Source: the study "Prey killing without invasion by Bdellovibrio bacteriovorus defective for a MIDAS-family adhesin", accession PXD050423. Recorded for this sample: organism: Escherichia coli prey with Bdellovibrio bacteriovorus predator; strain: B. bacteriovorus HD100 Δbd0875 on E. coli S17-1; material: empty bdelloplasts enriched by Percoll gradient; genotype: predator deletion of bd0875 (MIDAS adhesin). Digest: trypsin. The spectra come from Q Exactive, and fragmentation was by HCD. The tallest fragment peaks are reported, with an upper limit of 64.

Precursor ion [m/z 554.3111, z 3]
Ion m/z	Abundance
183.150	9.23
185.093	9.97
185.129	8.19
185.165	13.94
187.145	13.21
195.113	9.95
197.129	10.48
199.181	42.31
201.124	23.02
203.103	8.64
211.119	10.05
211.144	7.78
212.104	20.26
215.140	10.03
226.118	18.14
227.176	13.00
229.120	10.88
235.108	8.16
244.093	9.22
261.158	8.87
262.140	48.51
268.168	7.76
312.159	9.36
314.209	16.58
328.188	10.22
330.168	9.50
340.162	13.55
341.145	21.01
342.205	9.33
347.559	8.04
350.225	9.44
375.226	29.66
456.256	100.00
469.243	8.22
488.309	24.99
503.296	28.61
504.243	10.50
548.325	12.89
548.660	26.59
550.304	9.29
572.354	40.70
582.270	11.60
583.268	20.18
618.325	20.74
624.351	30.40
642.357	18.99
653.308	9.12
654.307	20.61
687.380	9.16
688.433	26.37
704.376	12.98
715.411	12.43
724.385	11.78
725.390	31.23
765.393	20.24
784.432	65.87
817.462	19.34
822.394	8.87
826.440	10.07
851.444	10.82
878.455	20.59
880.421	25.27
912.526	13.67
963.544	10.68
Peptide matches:
  ARLDVSTTESLLIDK (very high)
Theoretical neutral mass: 1659.9043 Da
Matched intensity: 35%
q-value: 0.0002
Measured neutral mass: 1659.911 Da
Order not fixed by the main ion series: A1-D4, V5-S6, S10-L11, D14-K15
Peak annotations: b4 456.256; y2 262.140; b7-H2O 725.390; b6-H2O 624.351; y3 375.226; y6 688.433; y4 488.309; y7 817.462; b6 642.357; int. SLL 314.209; int. LDV 328.188; b8-H2O 826.440; b2-NH3 211.119; int. ESL 330.168; int. ESL-H2O 312.159; int. LID 342.205